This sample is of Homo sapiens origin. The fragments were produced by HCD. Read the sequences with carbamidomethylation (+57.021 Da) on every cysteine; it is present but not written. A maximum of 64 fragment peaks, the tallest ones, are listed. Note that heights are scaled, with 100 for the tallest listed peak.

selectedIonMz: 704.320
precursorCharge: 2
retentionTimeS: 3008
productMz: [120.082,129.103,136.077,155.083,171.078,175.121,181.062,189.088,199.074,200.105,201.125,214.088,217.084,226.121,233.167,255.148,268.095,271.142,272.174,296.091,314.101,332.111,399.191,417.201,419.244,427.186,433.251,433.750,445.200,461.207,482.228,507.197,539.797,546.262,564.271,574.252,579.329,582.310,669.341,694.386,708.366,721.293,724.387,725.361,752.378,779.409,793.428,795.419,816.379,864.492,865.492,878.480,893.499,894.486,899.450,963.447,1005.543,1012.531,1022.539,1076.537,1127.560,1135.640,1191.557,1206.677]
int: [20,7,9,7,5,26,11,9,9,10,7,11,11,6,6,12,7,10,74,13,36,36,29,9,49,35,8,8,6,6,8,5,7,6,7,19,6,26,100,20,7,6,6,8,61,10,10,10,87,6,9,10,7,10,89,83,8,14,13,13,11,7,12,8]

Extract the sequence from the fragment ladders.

The precursor appears at m/z 704.320 with charge 2+; its neutral mass is 1406.625 Da.

Here is the y series, read from the C-terminus and starting from water plus a proton (19.018):
y1 175.121: +156.103 = R
y2 272.174: +97.053 = P
y3 419.244: +147.070 = F
y4 582.310: +163.066 = Y
y5 669.341: +87.031 = S
y6 816.379: +147.038 = M(+15.99)
y7 963.447: +147.068 = F
y8 1076.537: +113.090 = L/I
y9 1191.557: +115.020 = D
What is left from the last y ion to MH+: 216.08 = a gap that could be D + T, or E + S

For the b series, read from the N-terminus and start from a proton (1.007):
b2 217.084: +216.077 = a gap that could be D + T, or E + S
b3 332.111: +115.027 = D
b4 445.200: +113.089 = L/I

Partial sequence: (216.077 Da)DLFM[Oxidation]SYFPR. L is written for L/I.

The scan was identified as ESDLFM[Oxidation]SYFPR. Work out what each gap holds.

216.077 Da is ES, whose residues add up to 216.075.
Peptide mass: 1406.618 Da (calculated).

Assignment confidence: 0.99
Peak annotations: 669.341 (y5), 899.450 (y7-CH4SO), 816.379 (y6), 963.447 (y7), 272.174 (y2), 752.378 (y6-CH4SO), 419.244 (y3), 332.111 (b3), 314.101 (b3-H2O), 427.186 (b4-H2O), 175.121 (y1), 582.310 (y4), 120.082 (imm F), 574.252 (b5-H2O), 1012.531 (y8-CH4SO), 1076.537 (y8), 255.148 (y2-NH3), 1191.557 (y9), 1127.560 (y9-CH4SO), 217.084 (b2), 189.088 (a2), 136.077 (imm Y), 417.201 (a4), 199.074 (b2-H2O), 482.228 (y7 2+), 445.200 (b4), 721.293 (b6-H2O)